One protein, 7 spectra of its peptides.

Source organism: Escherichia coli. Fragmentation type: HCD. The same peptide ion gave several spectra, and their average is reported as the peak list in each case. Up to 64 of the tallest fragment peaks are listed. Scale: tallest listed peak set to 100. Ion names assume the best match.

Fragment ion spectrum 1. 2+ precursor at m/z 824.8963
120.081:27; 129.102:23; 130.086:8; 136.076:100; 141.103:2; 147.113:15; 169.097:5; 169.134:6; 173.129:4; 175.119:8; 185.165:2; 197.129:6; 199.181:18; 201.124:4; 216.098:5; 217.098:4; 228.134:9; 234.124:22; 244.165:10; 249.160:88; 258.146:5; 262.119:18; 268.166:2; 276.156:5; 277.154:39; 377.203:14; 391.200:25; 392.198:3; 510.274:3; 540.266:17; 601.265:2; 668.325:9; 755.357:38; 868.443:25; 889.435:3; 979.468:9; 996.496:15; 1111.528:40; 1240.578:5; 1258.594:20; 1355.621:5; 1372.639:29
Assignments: [(120.081, "imm. F"), (129.102, "y1-H2O"), (130.086, "y1-NH3"), (136.076, "imm. Y"), (147.113, "y1"), (173.129, "internal-LS-CO"), (201.124, "internal-LS"), (216.098, "internal-SQ"), (228.134, "internal-LN"), (234.124, "internal-NF-CO"), (249.160, "a2"), (258.146, "y2-H2O"), (262.119, "internal-NF"), (276.156, "y2"), (277.154, "b2"), (377.203, "y3"), (391.200, "b3"), (392.198, "b3 isotope"), (540.266, "y4"), (668.325, "y5"), (755.357, "y6"), (868.443, "y7"), (979.468, "y8-NH3"), (996.496, "y8"), (1111.528, "y9"), (1240.578, "y10-H2O"), (1258.594, "y10"), (1355.621, "b11-H2O"), (1372.639, "y11")]
Proposed peptides: {"YLNFN[+0.9840]QLSQYTEK": "95%"}

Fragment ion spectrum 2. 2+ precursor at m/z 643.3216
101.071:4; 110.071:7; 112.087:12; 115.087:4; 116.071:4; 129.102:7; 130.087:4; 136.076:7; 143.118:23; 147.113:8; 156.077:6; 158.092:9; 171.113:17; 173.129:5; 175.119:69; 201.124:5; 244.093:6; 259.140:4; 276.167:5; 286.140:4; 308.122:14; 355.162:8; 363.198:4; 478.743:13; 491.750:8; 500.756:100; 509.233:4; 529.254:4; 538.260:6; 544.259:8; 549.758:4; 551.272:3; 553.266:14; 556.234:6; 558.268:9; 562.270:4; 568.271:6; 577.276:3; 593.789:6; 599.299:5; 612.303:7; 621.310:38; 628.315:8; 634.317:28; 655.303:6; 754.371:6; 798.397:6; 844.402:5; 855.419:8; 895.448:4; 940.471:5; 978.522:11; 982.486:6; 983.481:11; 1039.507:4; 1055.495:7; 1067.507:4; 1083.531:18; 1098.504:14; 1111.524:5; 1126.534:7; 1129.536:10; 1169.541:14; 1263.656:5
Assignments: [(112.087, "imm. R-NH3"), (143.118, "a2"), (158.092, "y1-NH3"), (171.113, "b2"), (175.119, "y1"), (259.140, "y2-NH3"), (276.167, "y2"), (308.122, "b3"), (363.198, "y3"), (549.758, "y11-NH3++"), (558.268, "y11++"), (593.789, "y12++"), (634.317, "parent-H2O++"), (978.522, "y10"), (1083.531, "a12"), (1098.504, "y11-NH3"), (1111.524, "b12"), (1169.541, "y12-NH3")]
Proposed peptides: {"VADGATVVSTSTR with a sodium ion in place of a proton (+21.982 Da); the site is not settled": "99%"}

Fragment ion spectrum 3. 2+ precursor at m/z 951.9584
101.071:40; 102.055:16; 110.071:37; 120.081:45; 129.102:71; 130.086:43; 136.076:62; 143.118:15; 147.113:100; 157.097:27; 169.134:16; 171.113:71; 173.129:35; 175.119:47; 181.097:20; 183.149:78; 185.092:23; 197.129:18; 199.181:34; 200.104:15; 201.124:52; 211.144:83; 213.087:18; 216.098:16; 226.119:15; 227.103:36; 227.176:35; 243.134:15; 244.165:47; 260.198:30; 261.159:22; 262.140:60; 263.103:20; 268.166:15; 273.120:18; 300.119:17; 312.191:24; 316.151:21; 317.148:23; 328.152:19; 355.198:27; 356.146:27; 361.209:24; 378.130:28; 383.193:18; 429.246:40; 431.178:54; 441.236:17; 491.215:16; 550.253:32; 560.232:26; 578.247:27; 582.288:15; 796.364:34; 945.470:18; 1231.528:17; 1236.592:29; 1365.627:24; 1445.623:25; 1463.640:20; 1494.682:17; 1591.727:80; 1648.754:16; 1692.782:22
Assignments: [(101.071, "imm. Q"), (102.055, "imm. E"), (129.102, "y1-H2O"), (130.086, "y1-NH3"), (136.076, "imm. Y"), (147.113, "y1"), (183.149, "a2"), (211.144, "b2"), (312.191, "b3"), (328.152, "internal-TPE"), (356.146, "internal-PEE"), (383.193, "y3"), (582.288, "y5"), (796.364, "y13++"), (945.470, "y8"), (1236.592, "y10"), (1365.627, "y11"), (1494.682, "y12"), (1591.727, "y13"), (1692.782, "y14")]
Proposed peptides: {"LPTPEEYQTYVAQVDK with a sodium ion in place of a proton (+21.982 Da) (unlocalised)": "99%"}

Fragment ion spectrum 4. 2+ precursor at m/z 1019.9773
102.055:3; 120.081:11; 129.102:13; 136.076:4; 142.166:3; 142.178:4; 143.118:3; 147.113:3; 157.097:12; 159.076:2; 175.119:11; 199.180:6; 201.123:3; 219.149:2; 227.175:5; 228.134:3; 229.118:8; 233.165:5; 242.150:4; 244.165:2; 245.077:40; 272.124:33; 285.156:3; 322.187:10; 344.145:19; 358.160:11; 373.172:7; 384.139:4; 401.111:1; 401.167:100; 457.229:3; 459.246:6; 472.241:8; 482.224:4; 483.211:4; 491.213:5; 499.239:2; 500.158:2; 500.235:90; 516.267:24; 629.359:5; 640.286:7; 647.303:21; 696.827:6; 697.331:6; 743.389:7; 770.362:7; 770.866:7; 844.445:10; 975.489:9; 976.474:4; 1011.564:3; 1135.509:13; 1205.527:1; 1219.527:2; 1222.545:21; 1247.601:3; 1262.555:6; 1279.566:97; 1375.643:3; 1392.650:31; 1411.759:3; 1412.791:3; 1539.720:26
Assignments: [(102.055, "imm. E"), (120.081, "imm. F"), (129.102, "a1"), (157.097, "b1"), (175.119, "y1"), (201.123, "internal-EV-CO"), (228.134, "internal-NI"), (229.118, "internal-EV"), (245.077, "internal-DE"), (272.124, "b2"), (285.156, "internal-NIG"), (322.187, "y2"), (344.145, "internal-DEV"), (373.172, "a3"), (401.167, "b3"), (459.246, "y3"), (472.241, "a4"), (482.224, "b4-H2O"), (491.213, "internal-DEVF"), (499.239, "y4-NH3"), (500.235, "b4"), (516.267, "y4"), (640.286, "y11++"), (647.303, "b5"), (696.827, "y12++"), (697.331, "y12++ isotope"), (743.389, "y6"), (770.362, "y13++"), (770.866, "y13++ isotope"), (844.445, "y7"), (975.489, "y8"), (1135.509, "y9"), (1205.527, "y10-NH3"), (1222.545, "y10"), (1279.566, "y11"), (1392.650, "y12"), (1539.720, "y13")]
Proposed peptides: {"[+43.0058]-IDEVFIGSC[+57.0215]MTNIGHFR": "99%"}

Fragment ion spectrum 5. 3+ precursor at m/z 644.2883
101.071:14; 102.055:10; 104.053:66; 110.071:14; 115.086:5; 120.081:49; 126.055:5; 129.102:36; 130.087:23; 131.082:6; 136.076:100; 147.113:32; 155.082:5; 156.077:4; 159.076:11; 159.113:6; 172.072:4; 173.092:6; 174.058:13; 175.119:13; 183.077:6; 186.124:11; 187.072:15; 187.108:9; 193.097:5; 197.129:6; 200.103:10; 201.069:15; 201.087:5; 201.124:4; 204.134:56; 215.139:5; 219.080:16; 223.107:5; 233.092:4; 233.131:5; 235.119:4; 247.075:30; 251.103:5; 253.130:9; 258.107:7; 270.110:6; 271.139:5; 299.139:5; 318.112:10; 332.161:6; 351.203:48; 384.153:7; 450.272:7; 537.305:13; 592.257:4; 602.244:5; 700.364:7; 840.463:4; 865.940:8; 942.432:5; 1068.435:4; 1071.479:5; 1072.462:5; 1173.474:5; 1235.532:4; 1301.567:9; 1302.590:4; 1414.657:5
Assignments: [(101.071, "imm. Q"), (102.055, "imm. E"), (104.053, "imm. M"), (120.081, "imm. F"), (129.102, "y1-H2O"), (130.087, "y1-NH3"), (136.076, "imm. Y"), (147.113, "y1"), (159.076, "internal-DA-CO"), (186.124, "y2-H2O"), (187.072, "internal-DA"), (187.108, "y2-NH3"), (197.129, "internal-LT-H2O"), (200.103, "internal-AQ"), (204.134, "y2"), (215.139, "internal-LT"), (219.080, "a2"), (223.107, "internal-YS-CO"), (233.092, "internal-YS-H2O"), (247.075, "b2"), (251.103, "internal-YS"), (258.107, "internal-DAA"), (271.139, "internal-AAQ"), (318.112, "b3"), (351.203, "y3"), (384.153, "internal-GYY"), (450.272, "y4"), (537.305, "y5"), (700.364, "y6"), (1068.435, "b10"), (1071.479, "y9"), (1301.567, "y11"), (1302.590, "y11 isotope"), (1414.657, "y12")]
Proposed peptides: {"MDAAQLTEEGYYSVFGK, carrying a sodium ion in place of a proton (+21.982 Da) at an undetermined site": "99%"}

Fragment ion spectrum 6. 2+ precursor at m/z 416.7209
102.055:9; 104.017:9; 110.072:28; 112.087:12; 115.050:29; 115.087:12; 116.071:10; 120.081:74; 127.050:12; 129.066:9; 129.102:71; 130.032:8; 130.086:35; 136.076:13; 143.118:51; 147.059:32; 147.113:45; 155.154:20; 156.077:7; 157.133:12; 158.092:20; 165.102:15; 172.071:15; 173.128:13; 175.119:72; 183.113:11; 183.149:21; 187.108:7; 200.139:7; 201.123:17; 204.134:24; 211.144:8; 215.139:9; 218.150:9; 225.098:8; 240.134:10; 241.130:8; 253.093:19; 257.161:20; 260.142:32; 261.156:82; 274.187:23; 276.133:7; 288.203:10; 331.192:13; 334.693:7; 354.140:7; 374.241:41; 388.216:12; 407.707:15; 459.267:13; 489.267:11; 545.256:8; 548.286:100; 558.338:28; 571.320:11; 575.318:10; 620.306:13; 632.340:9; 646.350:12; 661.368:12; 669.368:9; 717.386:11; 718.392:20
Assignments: [(115.050, "b2"), (129.102, "y1-H2O"), (130.086, "y1-NH3"), (147.113, "y1"), (172.071, "b3"), (187.108, "y2-NH3"), (204.134, "y2"), (261.156, "y3"), (331.192, "y6++"), (374.241, "y4"), (548.286, "y5"), (661.368, "y6"), (718.392, "y7")]
Proposed peptides: {"GGGLC[+71.0371]LGGK": "99%"}

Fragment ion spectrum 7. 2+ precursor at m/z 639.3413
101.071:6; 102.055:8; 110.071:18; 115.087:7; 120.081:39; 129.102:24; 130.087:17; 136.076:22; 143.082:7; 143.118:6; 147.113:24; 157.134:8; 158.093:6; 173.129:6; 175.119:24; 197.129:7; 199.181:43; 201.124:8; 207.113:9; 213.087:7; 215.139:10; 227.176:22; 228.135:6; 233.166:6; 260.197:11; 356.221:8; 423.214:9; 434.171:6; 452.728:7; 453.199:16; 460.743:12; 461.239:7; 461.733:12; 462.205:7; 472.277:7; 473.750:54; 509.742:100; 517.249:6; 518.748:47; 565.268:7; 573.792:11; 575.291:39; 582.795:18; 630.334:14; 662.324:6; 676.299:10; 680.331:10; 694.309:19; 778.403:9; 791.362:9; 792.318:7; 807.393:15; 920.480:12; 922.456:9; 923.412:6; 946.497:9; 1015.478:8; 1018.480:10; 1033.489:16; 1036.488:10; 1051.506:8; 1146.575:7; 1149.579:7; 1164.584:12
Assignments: [(102.055, "imm. E"), (129.102, "y1-H2O"), (130.087, "y1-NH3"), (147.113, "y1"), (199.181, "a2"), (227.176, "b2"), (260.197, "y2"), (356.221, "b3"), (452.728, "y8-H2O++"), (461.733, "y8++"), (517.249, "y9-H2O++"), (573.792, "y10-H2O++"), (582.795, "y10++"), (630.334, "parent-H2O++"), (662.324, "y6-H2O"), (680.331, "y6"), (791.362, "y7-H2O"), (922.456, "y8"), (1018.480, "b9"), (1033.489, "y9-H2O"), (1051.506, "y9"), (1146.575, "y10-H2O"), (1164.584, "y10")]
Proposed peptides: {"ILEIEGLPDLK + a potassium ion in place of a proton (+37.956 Da) (site open)": "99%"}

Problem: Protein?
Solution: Aconitate hydratase B (acnB, P36683).

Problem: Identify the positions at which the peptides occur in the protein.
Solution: GGGLCLGGK (269-277), ILEIEGLPDLK (578-588), IDEVFIGSCMTNIGHFR (702-718), MDAAQLTEEGYYSVFGK (743-759), VADGATVVSTSTR (779-791), LPTPEEYQTYVAQVDK (820-835), YLNFNQLSQYTEK (843-855).

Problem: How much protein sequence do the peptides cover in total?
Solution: 11% (96 of 865 residues).